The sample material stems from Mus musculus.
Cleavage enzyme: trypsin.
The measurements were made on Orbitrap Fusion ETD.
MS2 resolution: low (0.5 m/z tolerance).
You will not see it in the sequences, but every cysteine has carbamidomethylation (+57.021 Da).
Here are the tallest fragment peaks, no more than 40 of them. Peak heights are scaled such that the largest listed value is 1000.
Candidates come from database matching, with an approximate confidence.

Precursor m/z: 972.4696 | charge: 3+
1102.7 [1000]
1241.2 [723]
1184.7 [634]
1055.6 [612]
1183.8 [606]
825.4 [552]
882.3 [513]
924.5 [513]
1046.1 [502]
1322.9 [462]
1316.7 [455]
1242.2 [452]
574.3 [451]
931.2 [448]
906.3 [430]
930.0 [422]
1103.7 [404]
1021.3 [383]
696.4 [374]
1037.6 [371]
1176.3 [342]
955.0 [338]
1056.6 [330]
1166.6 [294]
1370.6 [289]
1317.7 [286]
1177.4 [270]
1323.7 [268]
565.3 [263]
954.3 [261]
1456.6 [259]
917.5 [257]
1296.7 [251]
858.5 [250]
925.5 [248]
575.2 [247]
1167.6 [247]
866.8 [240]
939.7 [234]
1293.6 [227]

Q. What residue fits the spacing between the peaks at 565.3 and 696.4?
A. Taking the difference yields 131.1, in agreement with methionine (M), residue mass 131.0.

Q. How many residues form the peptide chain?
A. It contains 24 residues.

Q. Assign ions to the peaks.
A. 565.3 [y5] | 696.4 [y6] | 825.4 [y7] | 866.8 [b14++] | 882.3 [y21+++] | 906.3 [y15++] | 924.5 [y8] | 925.5 [y8 iso1] | 931.2 [b15++] | 1021.3 [y17++] | 1046.1 [b17++] | 1055.6 [y9] | 1056.6 [y9 iso1] | 1102.7 [y18++] | 1166.6 [y10-NH3] | 1167.6 [y10-NH3 iso1] | 1176.3 [b19++] | 1241.2 [y20++] | 1296.7 [y11] | 1316.7 [b22++] | 1322.9 [y21++]

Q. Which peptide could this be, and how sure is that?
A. {"TGLYNYYDDEKEKLQMVEMPLAHK": "secure, 99%"}

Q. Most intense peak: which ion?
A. m/z 1102.7 is labelled y18++, which refers to the last 18 residues (YDDEKEKLQMVEMPLAHK), charge 2+.

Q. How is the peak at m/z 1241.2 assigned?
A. The identity of the m/z 1241.2 peak is y20++: the last 20 residues (NYYDDEKEKLQMVEMPLAHK), charge 2+.

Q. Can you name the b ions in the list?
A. b14, b15, b17, b19 and b22.

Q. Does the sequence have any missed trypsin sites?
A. Total missed: 2 (after K11 and K13).